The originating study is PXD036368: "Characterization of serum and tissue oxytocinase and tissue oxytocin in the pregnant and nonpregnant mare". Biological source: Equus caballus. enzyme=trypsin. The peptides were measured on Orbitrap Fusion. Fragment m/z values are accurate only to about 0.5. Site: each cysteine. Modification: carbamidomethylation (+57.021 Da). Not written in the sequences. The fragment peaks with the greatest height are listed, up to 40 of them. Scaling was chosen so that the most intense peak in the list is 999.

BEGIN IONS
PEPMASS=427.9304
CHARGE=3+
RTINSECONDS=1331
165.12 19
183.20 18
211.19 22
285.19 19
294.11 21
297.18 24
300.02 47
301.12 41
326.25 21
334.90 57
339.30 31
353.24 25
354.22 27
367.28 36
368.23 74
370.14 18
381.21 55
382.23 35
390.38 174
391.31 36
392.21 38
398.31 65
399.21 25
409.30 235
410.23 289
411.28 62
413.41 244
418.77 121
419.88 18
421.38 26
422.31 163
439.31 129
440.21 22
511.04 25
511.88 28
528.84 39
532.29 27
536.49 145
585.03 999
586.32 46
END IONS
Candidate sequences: {"IPLDEKNIVLK": "98%"}
Modifications: none
Monoisotopic mass: 1280.7704 Da
Share of listed intensity explained: 51%
Bond coverage: 5 of 10
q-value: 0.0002
Measured neutral mass: 1280.769 Da
Order taken from the database: L3-D4, E5-K6, N7-V9, L10-K11
Labelled peaks: 211.19 b2; 390.38 y10^3; 413.41 y7-18^2; 439.31 b4; 440.21 b4 isotope; 511.88 b9^2; 536.49 y9^2; 585.03 y10^2; 586.32 y5